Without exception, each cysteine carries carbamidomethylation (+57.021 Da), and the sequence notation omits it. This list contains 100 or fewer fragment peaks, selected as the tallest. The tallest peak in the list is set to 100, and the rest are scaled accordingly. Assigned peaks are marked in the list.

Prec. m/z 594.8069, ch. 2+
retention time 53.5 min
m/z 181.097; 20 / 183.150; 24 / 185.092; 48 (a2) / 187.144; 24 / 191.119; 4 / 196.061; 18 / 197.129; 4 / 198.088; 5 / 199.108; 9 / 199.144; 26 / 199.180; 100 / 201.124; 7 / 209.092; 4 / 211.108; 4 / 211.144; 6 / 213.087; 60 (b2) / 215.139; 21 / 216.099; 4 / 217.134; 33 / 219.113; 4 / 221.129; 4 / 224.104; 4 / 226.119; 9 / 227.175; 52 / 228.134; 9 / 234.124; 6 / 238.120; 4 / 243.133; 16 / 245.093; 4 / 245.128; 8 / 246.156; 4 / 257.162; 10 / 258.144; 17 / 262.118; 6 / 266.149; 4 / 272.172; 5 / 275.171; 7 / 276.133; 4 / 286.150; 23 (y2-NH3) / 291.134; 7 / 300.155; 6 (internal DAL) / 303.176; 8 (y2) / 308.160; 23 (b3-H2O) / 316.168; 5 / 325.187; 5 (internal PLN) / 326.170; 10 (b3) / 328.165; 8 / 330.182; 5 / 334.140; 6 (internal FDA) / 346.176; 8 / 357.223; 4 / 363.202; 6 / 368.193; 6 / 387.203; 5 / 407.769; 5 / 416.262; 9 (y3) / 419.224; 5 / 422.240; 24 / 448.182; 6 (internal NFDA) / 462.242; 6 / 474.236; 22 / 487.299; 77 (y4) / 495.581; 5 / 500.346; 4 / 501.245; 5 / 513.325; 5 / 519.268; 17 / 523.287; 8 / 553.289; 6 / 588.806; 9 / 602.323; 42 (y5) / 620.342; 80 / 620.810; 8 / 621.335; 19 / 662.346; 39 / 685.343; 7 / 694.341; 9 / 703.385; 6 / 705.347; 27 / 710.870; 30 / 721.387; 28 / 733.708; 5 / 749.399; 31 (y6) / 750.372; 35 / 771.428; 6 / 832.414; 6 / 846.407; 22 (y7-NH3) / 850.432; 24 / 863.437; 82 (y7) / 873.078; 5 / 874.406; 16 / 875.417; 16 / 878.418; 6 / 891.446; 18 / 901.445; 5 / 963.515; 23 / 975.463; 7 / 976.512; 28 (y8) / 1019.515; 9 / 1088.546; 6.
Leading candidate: DPLNFDALQR
Est. probability: 0.99
Modifications: none | Formula: C52H81N15O17 | Precursor error: +4.8 ppm | Backbone bonds with an ion: 7 of 9 | Protein: Uncharacterized protein (LMXM_11_0890, E9ANN3) | Observed mass: 1187.599 Da | Residues whose order the peaks leave open: D1-P2, Q9-R10
Likely interfering peptide: LLLETPTFQK, 2+, precursor 595.35. Ions: 227.175: b2; 275.171: y2; 422.240: y3; 523.287: y4; 620.342: y5; 721.387: y6; 850.432: y7; 963.515: y8

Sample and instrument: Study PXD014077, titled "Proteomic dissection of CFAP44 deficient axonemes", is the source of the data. The biological source of the sample is Leishmania mexicana MHOM/GT/2001/U1103. Sample conditions: strain: MHOM/GT/2001/U1103 Cas9 T7; material: flagellar skeletons (axonemes) of promastigotes; genotype: parental (Cas9 T7); extract: detergent- and salt-insoluble flagellar skeleton fraction. Digestion protease: trypsin. Note that the data were acquired on Q Exactive with HCD fragmentation.